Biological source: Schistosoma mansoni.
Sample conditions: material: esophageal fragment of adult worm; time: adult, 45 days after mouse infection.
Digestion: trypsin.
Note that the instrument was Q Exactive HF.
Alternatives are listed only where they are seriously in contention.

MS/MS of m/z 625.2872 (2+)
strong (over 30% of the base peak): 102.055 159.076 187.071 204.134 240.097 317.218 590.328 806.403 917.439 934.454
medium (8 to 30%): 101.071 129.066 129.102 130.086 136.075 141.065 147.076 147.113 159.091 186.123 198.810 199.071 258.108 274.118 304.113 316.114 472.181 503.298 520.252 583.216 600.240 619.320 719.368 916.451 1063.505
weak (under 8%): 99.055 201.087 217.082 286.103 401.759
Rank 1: DAEQSESWIGK - 0.99
Chemical formula: C53H80N14O21
Calculated mass: 1248.5622 Da
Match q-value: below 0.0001
Protein's organism: Schistosoma mansoni
Neutral mass: 1248.560 Da
Order taken from the database: D1-A2
Peak annotations: immonium Q 101.071; immonium E 102.055; y1-H2O 129.102; y1-NH3 130.086; y1 147.113; a2 159.076; immonium W 159.091; y2-H2O 186.123; b2 187.071; internal-SE-H2O 199.071; internal-AE 201.087; y2 204.134; internal-SE 217.082; internal-EQ-H2O 240.097; internal-EQ 258.108; internal-SW 274.118; internal-SES-H2O 286.103; internal-SES 304.113; b3 316.114; y3 317.218; y4 503.298; y5 590.328; y6 719.368; y7 806.403; y8-H2O 916.451; y8-NH3 917.439; y8 934.454; y9 1063.505